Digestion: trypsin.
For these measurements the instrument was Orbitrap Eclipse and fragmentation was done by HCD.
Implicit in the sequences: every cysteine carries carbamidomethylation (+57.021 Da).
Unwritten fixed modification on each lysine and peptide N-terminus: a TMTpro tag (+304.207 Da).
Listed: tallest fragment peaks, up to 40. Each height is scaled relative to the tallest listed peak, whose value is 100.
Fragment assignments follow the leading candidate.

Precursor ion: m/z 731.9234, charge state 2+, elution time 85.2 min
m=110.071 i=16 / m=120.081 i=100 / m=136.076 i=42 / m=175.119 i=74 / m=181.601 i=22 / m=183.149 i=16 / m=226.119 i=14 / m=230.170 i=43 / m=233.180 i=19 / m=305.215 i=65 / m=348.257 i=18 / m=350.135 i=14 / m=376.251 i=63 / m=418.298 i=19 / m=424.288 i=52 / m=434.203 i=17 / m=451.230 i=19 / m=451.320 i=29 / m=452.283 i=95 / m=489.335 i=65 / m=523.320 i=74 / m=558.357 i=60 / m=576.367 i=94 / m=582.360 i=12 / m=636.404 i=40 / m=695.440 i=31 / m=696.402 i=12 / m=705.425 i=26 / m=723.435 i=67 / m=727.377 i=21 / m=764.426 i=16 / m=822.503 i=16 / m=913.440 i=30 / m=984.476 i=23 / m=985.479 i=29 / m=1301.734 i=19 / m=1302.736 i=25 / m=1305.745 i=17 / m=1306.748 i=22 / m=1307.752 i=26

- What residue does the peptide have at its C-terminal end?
  Lysine (K)

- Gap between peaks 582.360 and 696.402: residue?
  Spacing 114.042 -> asparagine (N), residue mass 114.043.

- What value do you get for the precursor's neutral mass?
  (m/z − 1.00728) × 2 = 1461.832 Da.

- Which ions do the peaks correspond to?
  451.320 y(1)
582.360 y(2)
696.402 y(3)
452.283 b(1)
523.320 b(2)
636.404 b(3)
424.288 a(1)
120.081 immonium F
305.215 intact tag

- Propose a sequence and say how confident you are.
  FALMNMK (99%)

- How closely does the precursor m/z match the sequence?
  The error is -0.7 ppm relative to the theoretical m/z of 731.9239.